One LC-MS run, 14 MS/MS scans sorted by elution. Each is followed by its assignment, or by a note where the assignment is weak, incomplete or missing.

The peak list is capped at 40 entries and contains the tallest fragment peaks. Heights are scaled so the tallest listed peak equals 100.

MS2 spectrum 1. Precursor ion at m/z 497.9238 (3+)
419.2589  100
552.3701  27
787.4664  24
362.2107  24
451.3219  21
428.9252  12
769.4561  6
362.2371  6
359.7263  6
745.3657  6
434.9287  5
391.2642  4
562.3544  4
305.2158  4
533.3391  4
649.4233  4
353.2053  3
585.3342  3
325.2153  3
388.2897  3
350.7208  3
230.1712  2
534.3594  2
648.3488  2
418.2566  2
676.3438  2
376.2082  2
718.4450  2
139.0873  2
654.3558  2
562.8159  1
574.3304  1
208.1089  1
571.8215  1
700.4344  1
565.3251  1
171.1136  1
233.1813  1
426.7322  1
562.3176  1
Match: [TMTpro]-GGPC[Carbamidomethyl]S[Phospho]PTK[TMTpro], confident, 99%
Mods: a TMTpro tag on the N-terminus, carbamidomethylation on C4, phosphorylation on S5 and a TMTpro tag on K8
Precursor mass error: +3.1 ppm
Residues the ladder does not order: P3-C4
Fragment assignments:
451.3219: y1
552.3701: y2
649.4233: y3
325.2153: y3^2+
362.2371: b1
419.2589: b2
676.3438: b4
534.3594: y2-H2O
718.4450: y4-H3PO4
359.7263: y4-H3PO4^2+
745.3657: b5-H3PO4
391.2642: a2
648.3488: a4
305.2158: cleaved tag

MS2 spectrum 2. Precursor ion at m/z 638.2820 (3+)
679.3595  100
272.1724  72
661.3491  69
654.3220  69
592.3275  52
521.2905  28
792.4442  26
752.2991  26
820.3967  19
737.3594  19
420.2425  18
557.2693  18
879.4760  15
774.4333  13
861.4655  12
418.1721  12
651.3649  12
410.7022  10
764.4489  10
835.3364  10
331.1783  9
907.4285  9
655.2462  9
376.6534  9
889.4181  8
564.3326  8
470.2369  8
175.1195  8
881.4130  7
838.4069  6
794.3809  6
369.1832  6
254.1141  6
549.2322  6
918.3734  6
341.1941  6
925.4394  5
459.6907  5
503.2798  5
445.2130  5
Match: [TMTpro]-DTASLSTT[Phospho]PSES[Phospho]PR, fairly confident, 95%
Mods: a TMTpro tag on the N-terminus, phosphorylation on T8 and phosphorylation on S12
Precursor mass error: +2.8 ppm
Residues the ladder does not order: T7-T8, S10-S12
Fragment assignments:
175.1195: y1
272.1724: y2
655.2462: y5
752.2991: y6
376.6534: y6^2+
420.2425: b1
521.2905: b2
592.3275: b3
679.3595: b4
792.4442: b5
879.4760: b6
341.1941: y3-H3PO4
470.2369: y4-H3PO4
557.2693: y5-H3PO4
654.3220: y6-H3PO4
835.3364: y7-H3PO4
418.1721: y7-H3PO4^2+
503.2798: b2-H2O
661.3491: b4-H2O
774.4333: b5-H2O
861.4655: b6-H2O
564.3326: a3
651.3649: a4
764.4489: a5

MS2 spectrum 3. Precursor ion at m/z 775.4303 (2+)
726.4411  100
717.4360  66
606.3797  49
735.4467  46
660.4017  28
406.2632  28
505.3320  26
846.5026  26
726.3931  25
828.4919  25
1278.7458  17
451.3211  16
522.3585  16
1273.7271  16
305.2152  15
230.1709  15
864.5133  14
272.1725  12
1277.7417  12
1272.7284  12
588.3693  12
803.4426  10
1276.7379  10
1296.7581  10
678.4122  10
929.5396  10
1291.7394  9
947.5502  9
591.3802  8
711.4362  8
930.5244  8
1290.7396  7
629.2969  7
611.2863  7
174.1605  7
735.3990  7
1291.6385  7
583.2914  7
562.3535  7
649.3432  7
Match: [TMTpro]-TVTPASS[Phospho]AK[TMTpro], fairly confident, 90%; or [TMTpro]-TVTPAS[Phospho]SAK[TMTpro], doubtful, 10%
Mods: a TMTpro tag on the N-terminus, phosphorylation on S7 and a TMTpro tag on K9
Precursor mass error: +3.3 ppm
Residues the ladder does not order: P4-S7
Fragment assignments (first sequence):
451.3211: y1
522.3585: y2
406.2632: b1
505.3320: b2
606.3797: b3
591.3802: y3-H3PO4
678.4122: y4-H3PO4
846.5026: y6-H3PO4
947.5502: y7-H3PO4
588.3693: b3-H2O
930.5244: b7-H3PO4
726.4411: prec-H3PO4^2+
305.2152: cleaved tag

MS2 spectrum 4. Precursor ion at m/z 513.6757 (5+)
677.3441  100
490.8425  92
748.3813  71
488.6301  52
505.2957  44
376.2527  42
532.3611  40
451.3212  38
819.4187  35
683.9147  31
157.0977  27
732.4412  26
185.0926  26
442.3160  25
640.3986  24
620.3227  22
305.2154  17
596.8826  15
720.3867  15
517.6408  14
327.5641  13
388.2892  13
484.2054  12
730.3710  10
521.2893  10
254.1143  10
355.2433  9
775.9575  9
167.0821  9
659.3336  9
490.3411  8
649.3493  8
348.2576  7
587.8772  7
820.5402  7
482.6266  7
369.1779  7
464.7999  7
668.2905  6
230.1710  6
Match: [TMTpro]-AEDGAAPSPSSET[Phospho]PK[TMTpro]K[TMTpro], confident, 98%
Mods: a TMTpro tag on the N-terminus, phosphorylation on T13, a TMTpro tag on K15 and a TMTpro tag on K16
Precursor mass error: +2.7 ppm
Residues the ladder does not order: P7-S8, P9-T13
Fragment assignments:
451.3212: y1
442.3160: y2^2+
490.8425: y3^2+
327.5641: y3^3+
521.2893: y8^3+
730.3710: y15^3+
376.2527: b1
505.2957: b2
620.3227: b3
677.3441: b4
748.3813: b5
819.4187: b6
532.3611: y4-H3PO4^2+
596.8826: y5-H3PO4^2+
640.3986: y6-H3PO4^2+
683.9147: y7-H3PO4^2+
732.4412: y8-H3PO4^2+
775.9575: y9-H3PO4^2+
659.3336: b4-H2O
348.2576: a1
649.3493: a4
720.3867: a5
157.0977: PS-CO internal
167.0821: PS-H2O internal
185.0926: PS internal
369.1779: PSPS internal
305.2154: cleaved tag

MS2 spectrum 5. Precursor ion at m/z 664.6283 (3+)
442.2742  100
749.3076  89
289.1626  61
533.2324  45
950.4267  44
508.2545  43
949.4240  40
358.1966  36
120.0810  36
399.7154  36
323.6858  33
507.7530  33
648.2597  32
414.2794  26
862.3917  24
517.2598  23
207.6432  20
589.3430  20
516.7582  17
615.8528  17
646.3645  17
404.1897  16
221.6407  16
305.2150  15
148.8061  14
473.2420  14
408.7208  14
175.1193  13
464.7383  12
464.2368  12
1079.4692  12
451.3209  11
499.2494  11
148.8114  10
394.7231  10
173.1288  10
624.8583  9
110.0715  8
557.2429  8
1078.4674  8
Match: [TMTpro]-HFGS[Phospho]TESITDEDGGR, fairly confident, 95%
Mods: a TMTpro tag on the N-terminus and phosphorylation on S4
Precursor mass error: +1.8 ppm
Residues the ladder does not order: S4-T5
Fragment assignments:
175.1193: y1
289.1626: y3
404.1897: y4
533.2324: y5
648.2597: y6
749.3076: y7
862.3917: y8
949.4240: y9
1078.4674: y10
442.2742: b1
221.6407: b1^2+
589.3430: b2
646.3645: b3
323.6858: b3^2+
358.1966: b4-H3PO4^2+
408.7208: b5-H3PO4^2+
473.2420: b6-H3PO4^2+
516.7582: b7-H3PO4^2+
414.2794: a1
110.0715: imm(H)
120.0810: imm(F)
305.2150: cleaved tag
950.4267: y9 M+1

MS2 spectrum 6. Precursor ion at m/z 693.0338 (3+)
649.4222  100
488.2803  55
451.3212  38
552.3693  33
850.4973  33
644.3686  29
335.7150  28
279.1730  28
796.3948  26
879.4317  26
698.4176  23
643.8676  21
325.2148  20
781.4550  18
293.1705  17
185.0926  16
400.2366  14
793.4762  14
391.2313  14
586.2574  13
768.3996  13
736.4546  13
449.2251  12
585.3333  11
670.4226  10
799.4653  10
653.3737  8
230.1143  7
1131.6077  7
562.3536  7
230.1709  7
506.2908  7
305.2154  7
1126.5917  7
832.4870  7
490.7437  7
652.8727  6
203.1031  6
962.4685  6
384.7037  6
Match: [TMTpro]-GGS[Phospho]PLTTTQGGSPTK[TMTpro], confident, 99%
Mods: a TMTpro tag on the N-terminus, phosphorylation on S3 and a TMTpro tag on K15
Precursor mass error: +2.2 ppm
Residues the ladder does not order: G1-S3, P4-L5, T6-Q9
Fragment assignments:
451.3212: y1
552.3693: y2
649.4222: y3
325.2148: y3^2+
736.4546: y4
793.4762: y5
850.4973: y6
586.2574: b3
796.3948: b5
832.4870: y6-H2O
488.2803: b3-H3PO4
585.3333: b4-H3PO4
698.4176: b5-H3PO4
799.4653: b6-H3PO4
879.4317: b6-H2O
768.3996: a5
185.0926: SP internal
203.1031: TT internal
230.1143: TQ internal
305.2154: cleaved tag

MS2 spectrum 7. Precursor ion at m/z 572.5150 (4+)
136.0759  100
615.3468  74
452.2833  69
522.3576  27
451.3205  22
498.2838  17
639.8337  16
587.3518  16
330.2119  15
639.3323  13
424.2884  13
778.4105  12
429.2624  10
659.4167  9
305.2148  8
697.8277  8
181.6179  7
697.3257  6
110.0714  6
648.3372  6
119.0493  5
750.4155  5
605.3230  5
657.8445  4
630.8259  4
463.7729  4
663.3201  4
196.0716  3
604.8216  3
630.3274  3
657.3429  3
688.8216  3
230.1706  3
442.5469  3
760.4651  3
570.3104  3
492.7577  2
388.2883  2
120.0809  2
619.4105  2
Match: [TMTpro]-FYYSSGSS[Phospho]S[Phospho]PTHAK[TMTpro], doubtful, 35%; or [TMTpro]-FYYSS[Phospho]GSSS[Phospho]PTHAK[TMTpro], doubtful, 25%; or [TMTpro]-FYYSSGS[Phospho]SS[Phospho]PTHAK[TMTpro], doubtful, 20%; or [TMTpro]-FYYS[Phospho]SGSSS[Phospho]PTHAK[TMTpro], doubtful, 15%
Fragment assignments (first sequence):
451.3205: y1
522.3576: y2
659.4167: y3
330.2119: y3^2+
760.4651: y4
429.2624: y5^2+
452.2833: b1
615.3468: b2
778.4105: b3
463.7729: y6-H3PO4^2+
424.2884: a1
587.3518: a2
750.4155: a3
110.0714: imm(H)
120.0809: imm(F)
136.0759: imm(Y)
305.2148: cleaved tag

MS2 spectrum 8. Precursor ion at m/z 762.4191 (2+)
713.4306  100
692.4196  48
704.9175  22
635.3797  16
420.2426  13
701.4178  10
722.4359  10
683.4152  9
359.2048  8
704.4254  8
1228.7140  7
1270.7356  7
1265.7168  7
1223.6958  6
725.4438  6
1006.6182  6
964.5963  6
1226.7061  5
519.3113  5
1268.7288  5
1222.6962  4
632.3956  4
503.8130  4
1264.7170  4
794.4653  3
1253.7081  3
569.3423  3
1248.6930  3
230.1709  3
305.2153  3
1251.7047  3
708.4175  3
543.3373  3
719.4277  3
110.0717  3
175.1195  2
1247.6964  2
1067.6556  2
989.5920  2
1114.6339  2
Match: [TMTpro]-DVLS[Phospho]PLRPSR, confident, 99%
Mods: a TMTpro tag on the N-terminus and phosphorylation on S4
Precursor mass error: +2.8 ppm
Residues the ladder does not order: P5-R7, P8-S9
Fragment assignments:
175.1195: y1
359.2048: y3
725.4438: y6
420.2426: b1
519.3113: b2
632.3956: b3
708.4175: y6-NH3
794.4653: y7-H3PO4
1006.6182: y9-H3PO4
503.8130: y9-H3PO4^2+
701.4178: b4-H3PO4
1067.6556: b7-H3PO4
713.4306: prec-H3PO4^2+
305.2153: cleaved tag

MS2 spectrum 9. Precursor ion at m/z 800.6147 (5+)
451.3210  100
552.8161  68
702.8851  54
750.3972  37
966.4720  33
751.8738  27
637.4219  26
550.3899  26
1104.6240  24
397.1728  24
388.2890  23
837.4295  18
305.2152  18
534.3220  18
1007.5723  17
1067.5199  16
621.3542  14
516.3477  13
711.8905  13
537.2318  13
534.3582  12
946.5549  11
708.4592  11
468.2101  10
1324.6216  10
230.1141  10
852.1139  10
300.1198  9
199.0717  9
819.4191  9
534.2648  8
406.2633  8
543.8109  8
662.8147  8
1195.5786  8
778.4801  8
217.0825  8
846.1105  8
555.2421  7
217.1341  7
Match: [TMTpro]-TQSESETQESLT[Phospho]PSEVTK[TMTpro]PFPPSDASVK[TMTpro], tentative, 40%; or [TMTpro]-TQSESETQESLTPS[Phospho]EVTK[TMTpro]PFPPSDASVK[TMTpro], doubtful, 25%; or [TMTpro]-TQSESETQES[Phospho]LTPSEVTK[TMTpro]PFPPSDASVK[TMTpro], doubtful, 20%; or [TMTpro]-TQSESETQESLTPSEVT[Phospho]K[TMTpro]PFPPSDASVK[TMTpro], doubtful, 10%
Fragment assignments (first sequence):
451.3210: y1
550.3899: y2
637.4219: y3
708.4592: y4
1007.5723: y7
1104.6240: y8
552.8161: y8^2+
406.2633: b1
534.3220: b2
621.3542: b3
750.3972: b4
837.4295: b5
966.4720: b6
1067.5199: b7
1195.5786: b8
1324.6216: b9
543.8109: y8-H2O^2+
819.4191: b5-H2O
199.0717: SE-H2O internal
217.0825: SE internal
230.1141: TQ internal
300.1198: PSD internal
397.1728: PPSD internal
468.2101: PPSDA internal
516.3477: TK[TMTpro]-H2O internal
534.3582: TK[TMTpro] internal
555.2421: PPSDAS internal
778.4801: TK[TMTpro]PF internal
946.5549: PSEVTK[TMTpro] internal
305.2152: cleaved tag

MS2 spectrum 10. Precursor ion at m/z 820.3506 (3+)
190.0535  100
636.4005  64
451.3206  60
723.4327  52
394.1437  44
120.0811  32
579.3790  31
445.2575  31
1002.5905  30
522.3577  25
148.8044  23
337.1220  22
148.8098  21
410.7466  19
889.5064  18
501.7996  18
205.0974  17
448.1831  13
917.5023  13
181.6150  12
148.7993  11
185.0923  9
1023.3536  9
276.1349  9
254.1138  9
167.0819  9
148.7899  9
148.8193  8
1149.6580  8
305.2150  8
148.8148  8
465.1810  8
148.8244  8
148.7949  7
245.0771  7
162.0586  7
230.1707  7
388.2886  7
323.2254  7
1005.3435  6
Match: [Acetyl]-M[Oxidation]FGAGDEDDTDFLS[Phospho]PSGGAK[TMTpro], confident, 99%
Mods: acetylation on the N-terminus, oxidation on M1, phosphorylation on S14 and a TMTpro tag on K20
Precursor mass error: +3.7 ppm
Residues the ladder does not order: G5-S14
Fragment assignments:
451.3206: y1
522.3577: y2
579.3790: y3
636.4005: y4
723.4327: y5
410.7466: y6^2+
190.0535: b1
337.1220: b2
394.1437: b3
465.1810: b4
889.5064: y7-H3PO4
445.2575: y7-H3PO4^2+
1002.5905: y8-H3PO4
501.7996: y8-H3PO4^2+
1149.6580: y9-H3PO4
162.0586: a1
167.0819: PS-H2O internal
185.0923: PS internal
205.0974: FG internal
245.0771: DE internal
276.1349: FGA internal
120.0811: imm(F)
305.2150: cleaved tag

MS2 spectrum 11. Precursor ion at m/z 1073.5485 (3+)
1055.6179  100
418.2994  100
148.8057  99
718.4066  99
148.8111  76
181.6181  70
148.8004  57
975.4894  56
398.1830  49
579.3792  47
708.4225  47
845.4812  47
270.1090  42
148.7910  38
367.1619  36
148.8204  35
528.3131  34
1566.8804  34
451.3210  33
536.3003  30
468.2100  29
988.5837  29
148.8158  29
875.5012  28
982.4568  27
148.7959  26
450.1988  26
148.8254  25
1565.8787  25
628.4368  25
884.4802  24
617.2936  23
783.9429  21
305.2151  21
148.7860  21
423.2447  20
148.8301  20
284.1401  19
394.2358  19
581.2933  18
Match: [TMTpro]-SGSLS[Phospho]PC[Carbamidomethyl]PPGDTLPWNLPLHEQK[TMTpro], fairly confident, 90%
Mods: a TMTpro tag on the N-terminus, phosphorylation on S5, carbamidomethylation on C7 and a TMTpro tag on K23
Precursor mass error: +3.4 ppm
Residues the ladder does not order: S1-S3, L4-L13, P14-L17, P18-L19
Fragment assignments:
451.3210: y1
579.3792: y2
708.4225: y3
845.4812: y4
423.2447: y4^2+
1055.6179: y6
528.3131: y6^2+
1565.8787: y10
536.3003: b3
718.4066: b5-H3PO4
975.4894: b7-H3PO4
270.1090: PGD internal
367.1619: PPGD internal
398.1830: PWN internal
468.2100: PPGDT internal
581.2933: PPGDTL internal
305.2151: cleaved tag
1566.8804: y10 M+1

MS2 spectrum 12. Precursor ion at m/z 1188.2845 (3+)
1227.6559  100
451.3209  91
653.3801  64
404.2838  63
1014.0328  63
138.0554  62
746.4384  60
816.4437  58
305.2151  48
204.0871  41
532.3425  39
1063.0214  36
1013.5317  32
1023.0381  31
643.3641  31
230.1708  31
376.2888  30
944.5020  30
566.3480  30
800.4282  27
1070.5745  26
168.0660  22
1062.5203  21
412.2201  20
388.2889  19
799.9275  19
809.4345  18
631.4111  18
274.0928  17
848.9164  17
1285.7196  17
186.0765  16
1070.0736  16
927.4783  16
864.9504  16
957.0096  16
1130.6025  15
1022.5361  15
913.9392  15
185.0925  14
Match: [TMTpro]-VQVDGSIGRS[Phospho]PTDEIANLVPSVQYSDK[TMTpro], tentative, 55%; or [TMTpro]-VQVDGS[Phospho]IGRSPTDEIANLVPSVQYSDK[TMTpro], tentative, 45%
Fragment assignments (first sequence):
451.3209: y1
566.3480: y2
653.3801: y3
816.4437: y4
944.5020: y5
1130.6025: y7
1227.6559: y8
404.2838: b1
532.3425: b2
631.4111: b3
746.4384: b4
848.9164: b13^2+
1062.5203: b17^2+
927.4783: y5-NH3
1285.7196: b10-H3PO4
643.3641: b10-H3PO4^2+
799.9275: b13-H3PO4^2+
1013.5317: b17-H3PO4^2+
1070.0736: b18-H3PO4^2+
376.2888: a1
185.0925: PS internal
412.2201: PSVQ internal
305.2151: cleaved tag
800.4282: b13-H3PO4^2+ M+1
1014.0328: b17-H3PO4^2+ M+1
1063.0214: b17^2+ M+1
1070.5745: b18-H3PO4^2+ M+1

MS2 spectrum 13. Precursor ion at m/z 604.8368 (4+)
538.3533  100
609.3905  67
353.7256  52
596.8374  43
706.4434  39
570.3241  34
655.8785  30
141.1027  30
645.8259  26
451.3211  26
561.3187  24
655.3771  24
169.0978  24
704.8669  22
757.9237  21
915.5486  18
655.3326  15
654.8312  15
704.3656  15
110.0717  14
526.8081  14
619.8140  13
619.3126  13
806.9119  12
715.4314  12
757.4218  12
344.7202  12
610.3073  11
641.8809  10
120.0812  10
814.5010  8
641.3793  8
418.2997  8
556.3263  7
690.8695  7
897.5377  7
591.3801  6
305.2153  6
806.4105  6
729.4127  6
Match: [TMTpro]-ILS[Phospho]DVTHSAVFGVPASK[TMTpro], confident, 98%
Mods: a TMTpro tag on the N-terminus, phosphorylation on S3 and a TMTpro tag on K17
Precursor mass error: +5.0 ppm
Residues the ladder does not order: L2-S8, F11-G12
Fragment assignments:
451.3211: y1
538.3533: y2
609.3905: y3
706.4434: y4
353.7256: y4^2+
418.2997: b1
619.3126: b8^2+
654.8312: b9^2+
704.3656: b10^2+
806.4105: b12^2+
591.3801: y3-H2O
344.7202: y4-H2O^2+
715.4314: b4-H3PO4
814.5010: b5-H3PO4
915.5486: b6-H3PO4
526.8081: b7-H3PO4^2+
570.3241: b8-H3PO4^2+
610.3073: b8-H2O^2+
645.8259: b9-H2O^2+
655.3771: b10-H3PO4^2+
757.4218: b12-H3PO4^2+
141.1027: PA-CO internal
169.0978: PA internal
110.0717: imm(H)
120.0812: imm(F)
305.2153: cleaved tag
619.8140: b8^2+ M+1
655.3326: b9^2+ M+1
655.8785: b10-H3PO4^2+ M+1
704.8669: b10^2+ M+1
757.9237: b12-H3PO4^2+ M+1

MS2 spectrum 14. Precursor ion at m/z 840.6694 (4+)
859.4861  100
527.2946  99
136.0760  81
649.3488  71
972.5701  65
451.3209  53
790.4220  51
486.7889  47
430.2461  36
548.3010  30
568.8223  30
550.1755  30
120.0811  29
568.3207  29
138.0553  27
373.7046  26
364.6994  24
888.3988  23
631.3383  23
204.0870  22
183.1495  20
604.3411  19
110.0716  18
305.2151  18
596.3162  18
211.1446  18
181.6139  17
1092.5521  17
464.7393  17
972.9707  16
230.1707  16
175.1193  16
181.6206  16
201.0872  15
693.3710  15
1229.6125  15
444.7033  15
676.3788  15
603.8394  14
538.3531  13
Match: [TMTpro]-QDTPLLYALAAEAEATAHTAEPPS[Phospho]PPASR, fairly confident, 90%
Mods: a TMTpro tag on the N-terminus and phosphorylation on S24
Precursor mass error: +2.3 ppm
Residues the ladder does not order: Q1-D2, P4-L5, Y7-E21, P22-S24, P26-S28
Fragment assignments:
175.1193: y1
430.2461: y4
527.2946: y5
888.3988: y8
444.7033: y8^2+
548.3010: b2
649.3488: b3
859.4861: b5
972.5701: b6
596.3162: y6-H3PO4
693.3710: y7-H3PO4
790.4220: y8-H3PO4
631.3383: b3-H2O
183.1495: PL-CO internal
201.0872: AE internal
211.1446: PL internal
110.0716: imm(H)
136.0760: imm(Y)
305.2151: cleaved tag

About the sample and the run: The biological material was derived from Mus musculus. Substantia nigra lysed in urea/SDS EPPS buffer, reduced, alkylated, SP3 cleanup, Lys-C/trypsin digestion, TMTpro labelling and pooling; Fe-NTA phosphopeptide enrichment, flow-through for total proteome with basic reversed-phase fractionation; Orbitrap Fusion Lumos/Eclipse LC-MS/MS. The sample: strain: C57BL/6J; material: substantia nigra; extract: phosphopeptide enrichment (Fe-NTA); method: TMTpro multiplex, Orbitrap LC-MS/MS; mixed conditions: alpha-synuclein monomer or preformed fibril injection, normoxia (21% oxygen) or hypoxia (11% oxygen). Cleavage enzyme: trypsin. MS2 fragmentation method: HCD.